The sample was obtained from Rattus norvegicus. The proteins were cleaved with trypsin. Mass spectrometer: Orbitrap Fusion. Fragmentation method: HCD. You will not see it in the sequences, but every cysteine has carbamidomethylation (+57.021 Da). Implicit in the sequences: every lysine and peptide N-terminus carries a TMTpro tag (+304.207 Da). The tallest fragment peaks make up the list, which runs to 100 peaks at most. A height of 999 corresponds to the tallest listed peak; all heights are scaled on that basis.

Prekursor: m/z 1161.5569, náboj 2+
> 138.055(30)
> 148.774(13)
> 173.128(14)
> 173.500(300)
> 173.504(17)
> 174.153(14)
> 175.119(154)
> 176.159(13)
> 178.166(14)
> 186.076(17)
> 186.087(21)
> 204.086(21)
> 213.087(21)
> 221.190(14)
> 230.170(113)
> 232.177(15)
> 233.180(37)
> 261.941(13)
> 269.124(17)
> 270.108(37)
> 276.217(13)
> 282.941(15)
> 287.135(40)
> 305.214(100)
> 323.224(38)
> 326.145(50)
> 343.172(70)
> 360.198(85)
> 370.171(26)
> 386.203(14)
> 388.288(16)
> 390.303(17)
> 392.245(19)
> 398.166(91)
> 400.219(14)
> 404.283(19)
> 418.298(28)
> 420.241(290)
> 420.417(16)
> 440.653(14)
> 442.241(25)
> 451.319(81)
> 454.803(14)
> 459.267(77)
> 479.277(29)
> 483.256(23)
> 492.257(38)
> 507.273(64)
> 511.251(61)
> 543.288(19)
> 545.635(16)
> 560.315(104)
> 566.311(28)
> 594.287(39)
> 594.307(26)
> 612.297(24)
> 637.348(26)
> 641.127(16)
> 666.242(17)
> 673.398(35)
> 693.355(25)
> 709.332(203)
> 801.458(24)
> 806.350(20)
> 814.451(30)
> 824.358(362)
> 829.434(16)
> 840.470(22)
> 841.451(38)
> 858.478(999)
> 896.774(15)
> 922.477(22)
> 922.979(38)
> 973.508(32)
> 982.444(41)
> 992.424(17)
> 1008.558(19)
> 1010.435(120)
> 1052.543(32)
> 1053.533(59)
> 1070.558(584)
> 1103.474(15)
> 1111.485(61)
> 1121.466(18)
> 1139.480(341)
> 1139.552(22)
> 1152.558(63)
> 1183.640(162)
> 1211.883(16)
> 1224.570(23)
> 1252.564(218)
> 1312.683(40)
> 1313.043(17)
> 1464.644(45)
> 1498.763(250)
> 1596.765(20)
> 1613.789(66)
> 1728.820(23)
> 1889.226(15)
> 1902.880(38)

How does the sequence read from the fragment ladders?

Precursor m/z = 1161.5569, charge = 2+, neutral mass = 2321.099 Da.

y series, reading in from the C-terminus, initial value water plus a proton (19.018):
y1 175.119: +156.101 = R
y3 360.198: +185.079 = a gap consistent with A + N, or G + Q
y4 459.267: +99.069 = V
y5 560.315: +101.048 = T
y6 673.398: +113.083 = L/I
y7 801.458: +128.060 = Q
y8 858.478: +57.020 = G
y9 973.508: +115.030 = D
y10 1070.558: +97.050 = P
y11 1183.640: +113.082 = L/I
y12 1312.683: +129.043 = E
y13 1498.763: +186.080 = W
y14 1613.789: +115.026 = D
y15 1728.820: +115.031 = D
y17 1902.880: +174.060 = perhaps S + S
Difference between MH+ and the last y ion: 419.23 = D with the terminal +304.21

Start at 1.007 (a proton) and follow the b series from the N-terminus:
b1 420.241: +419.234 = D with the terminal +304.21
b2 507.273: +87.032 = S
b3 594.307: +87.034 = S
b4 709.332: +115.025 = D
b5 824.358: +115.026 = D
b6 1010.435: +186.077 = W
b7 1139.480: +129.045 = E
b8 1252.564: +113.084 = L/I
b10 1464.644: +212.080 = a gap consistent with D + P

Reading, N- to C-terminus: DSSDDWELPDGQLTV{185.079}R (unresolved stretches are given as masses). I and L are not distinguished.

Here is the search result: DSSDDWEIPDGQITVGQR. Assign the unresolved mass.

- GQ: calculated 185.080, observed 185.079
Calculated mass 2321.110 Da; observed 2321.099 Da.

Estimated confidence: high, 99%
Peak assignments: y1 at 175.119, y3 at 360.198, y4 at 459.267, y5 at 560.315, y6 at 673.398, y7 at 801.458, y8 at 858.478, y9 at 973.508, y10 at 1070.558, y11 at 1183.640, y12 at 1312.683, y13 at 1498.763, y14 at 1613.789, y15 at 1728.820, y17 at 1902.880, b1 at 420.241, b2 at 507.273, b3 at 594.307, b4 at 709.332, b5 at 824.358, b6 at 1010.435, b7 at 1139.480, b8 at 1252.564, b10 at 1464.644, y3-NH3 at 343.172, y4-NH3 at 442.241, y5-NH3 at 543.288, y8-H2O at 840.470, y8-NH3 at 841.451, y10-H2O at 1052.543, y10-NH3 at 1053.533, y14-NH3 at 1596.765, b5-H2O at 806.350, b6-H2O at 992.424, b7-H2O at 1121.466, a1 at 392.245, a2 at 479.277, a3 at 566.311, a6 at 982.444, a7 at 1111.485, a8 at 1224.570, p-H2O²⁺ at 1152.558, int GQ at 186.087, int PD at 213.087, int PDG at 270.108, int TVGQ at 386.203, int PDGQ at 398.166, int GQIT at 400.219, int PDGQI at 511.251, int PDGQIT at 612.297, tag ion at 305.214